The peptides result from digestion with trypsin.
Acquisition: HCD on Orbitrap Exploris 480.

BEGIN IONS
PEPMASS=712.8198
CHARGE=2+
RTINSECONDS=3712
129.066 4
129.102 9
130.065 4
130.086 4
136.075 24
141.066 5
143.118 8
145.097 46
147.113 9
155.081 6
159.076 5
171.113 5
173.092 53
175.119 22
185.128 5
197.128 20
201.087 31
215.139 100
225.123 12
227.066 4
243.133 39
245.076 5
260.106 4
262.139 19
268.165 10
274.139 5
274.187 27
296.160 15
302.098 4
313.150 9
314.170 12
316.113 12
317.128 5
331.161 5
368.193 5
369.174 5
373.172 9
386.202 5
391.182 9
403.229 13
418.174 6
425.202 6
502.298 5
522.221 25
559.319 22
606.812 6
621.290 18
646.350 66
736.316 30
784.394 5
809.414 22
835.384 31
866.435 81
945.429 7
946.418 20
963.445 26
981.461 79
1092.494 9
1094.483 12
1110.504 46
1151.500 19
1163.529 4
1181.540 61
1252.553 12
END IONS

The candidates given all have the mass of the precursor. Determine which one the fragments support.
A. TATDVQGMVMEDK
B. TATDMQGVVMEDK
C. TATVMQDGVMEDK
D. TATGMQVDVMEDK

Answer: D
Looking at matched b and y ions, we get 10 for A, 10 for B, 10 for C and 14 for D.

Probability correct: 0.99
Peak identities: {"173.09": "b2", "145.10": "a2", "835.38": "y7", "736.32": "y6", "963.45": "y8", "522.22": "y4", "946.42": "y8-NH3", "1151.50": "y10", "262.14": "y2", "621.29": "y5", "314.17": "int(VDV)", "1094.48": "y9", "1252.55": "y11", "391.18": "y3", "373.17": "y3-H2O", "129.10": "y1-H2O", "313.15": "b4-H2O", "147.11": "y1", "945.43": "y8-H2O", "155.08": "b2-H2O", "418.17": "int(TGMQ)", "274.14": "b3", "317.13": "int(GMQ)", "331.16": "b4", "130.09": "y1-NH3"}